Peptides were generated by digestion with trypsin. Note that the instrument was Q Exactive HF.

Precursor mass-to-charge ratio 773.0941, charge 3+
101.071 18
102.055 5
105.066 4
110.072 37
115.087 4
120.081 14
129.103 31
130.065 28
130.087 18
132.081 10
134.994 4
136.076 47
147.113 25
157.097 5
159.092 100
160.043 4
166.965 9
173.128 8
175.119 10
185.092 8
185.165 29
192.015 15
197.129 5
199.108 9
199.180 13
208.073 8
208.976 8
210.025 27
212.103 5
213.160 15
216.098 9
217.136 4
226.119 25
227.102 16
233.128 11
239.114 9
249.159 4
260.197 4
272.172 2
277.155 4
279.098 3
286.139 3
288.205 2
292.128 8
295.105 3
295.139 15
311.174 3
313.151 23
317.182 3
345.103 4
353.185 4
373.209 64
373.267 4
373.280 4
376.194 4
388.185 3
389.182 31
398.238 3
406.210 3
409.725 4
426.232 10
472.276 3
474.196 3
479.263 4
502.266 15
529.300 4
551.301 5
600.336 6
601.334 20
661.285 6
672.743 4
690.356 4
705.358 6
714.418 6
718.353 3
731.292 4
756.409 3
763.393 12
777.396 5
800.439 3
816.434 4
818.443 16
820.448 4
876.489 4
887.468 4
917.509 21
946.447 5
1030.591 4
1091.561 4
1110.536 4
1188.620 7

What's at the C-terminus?
K (lysine).

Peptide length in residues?
It contains 21 residues.

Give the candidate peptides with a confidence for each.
{"TSKPQYLVLVPSQLYAGVPEK": "90%"}

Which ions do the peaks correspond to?
101.071: immonium Q
102.055: immonium E
129.103: y1-H2O
130.087: y1-NH3
136.076: immonium Y
147.113: y1
159.092: b3 2+
199.108: b4-NH3 2+
292.128: internal-YAG
295.139: internal-PSQ-H2O
313.151: internal-PSQ
317.182: b3
353.185: b6 2+
373.209: y3
389.182: internal-PQY
409.725: b7 2+
426.232: internal-PSQL
472.276: y4
502.266: internal-PQYL
529.300: y5
600.336: y6
601.334: internal-PQYLV
705.358: b6
714.418: internal-PQYLVL
763.393: y7
800.439: b7-H2O
818.443: b7
876.489: y8
917.509: b8
1030.591: b9
1188.620: y11

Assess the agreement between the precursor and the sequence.
The calculated m/z equals 773.0983; accordingly, the error equals -5.4 ppm.

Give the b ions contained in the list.
b3, b6, b7, b8 and b9.

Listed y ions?
y1, y3, y4, y5, y6, y7, y8 and y11.